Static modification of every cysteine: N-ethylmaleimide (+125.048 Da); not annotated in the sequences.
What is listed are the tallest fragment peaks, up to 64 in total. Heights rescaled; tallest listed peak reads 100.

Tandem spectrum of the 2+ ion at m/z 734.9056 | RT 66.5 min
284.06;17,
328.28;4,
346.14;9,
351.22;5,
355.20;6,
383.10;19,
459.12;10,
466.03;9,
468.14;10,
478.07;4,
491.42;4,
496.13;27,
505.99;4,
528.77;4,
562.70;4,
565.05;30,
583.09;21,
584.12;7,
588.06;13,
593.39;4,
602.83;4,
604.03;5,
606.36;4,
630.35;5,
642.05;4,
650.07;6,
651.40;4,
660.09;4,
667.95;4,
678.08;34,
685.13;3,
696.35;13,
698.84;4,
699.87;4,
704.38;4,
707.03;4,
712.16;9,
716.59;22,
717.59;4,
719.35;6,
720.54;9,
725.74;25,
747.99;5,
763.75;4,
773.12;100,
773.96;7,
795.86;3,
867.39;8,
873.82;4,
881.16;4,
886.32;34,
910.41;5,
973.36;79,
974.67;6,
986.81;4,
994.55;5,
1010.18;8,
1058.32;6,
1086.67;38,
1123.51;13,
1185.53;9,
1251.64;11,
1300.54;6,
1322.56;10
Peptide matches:
1. PADVLSIGQEIQAK (99%)
Modifications: none | Calculated monoisotopic mass: 1467.7933 Da | Mass error: +2.3 ppm | Share of listed intensity explained: 75% | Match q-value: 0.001 | Precursor neutral mass: 1467.797 Da | Order not shown by the fragments: P1-A2, G8-Q9
Peak assignments: [(773.12, "y7+"), (973.36, "y9+"), (1086.67, "y10+"), (886.32, "y8+"), (678.08, "b7-H2O+"), (565.05, "b6-H2O+"), (496.13, "b5+"), (725.74, "p-H2O++"), (583.09, "b6+"), (383.10, "b4+"), (284.06, "b3+"), (696.35, "b7+"), (1123.51, "b11+"), (588.06, "y5+"), (1251.64, "b12+"), (468.14, "a5+"), (1322.56, "b13+"), (459.12, "y4+"), (1185.53, "y11+"), (346.14, "y3+"), (1010.18, "b10+"), (584.12, "b6+ iso1"), (773.96, "y7+ iso1"), (1300.54, "y12+"), (355.20, "a4+"), (478.07, "b5-H2O+"), (881.16, "b9+"), (593.39, "y11++")]

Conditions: Digestion: trypsin. The fragmentation method was CID, and the measurements were made on Orbitrap Fusion Lumos. Fragments were measured at unit resolution, so match them within 0.5 m/z.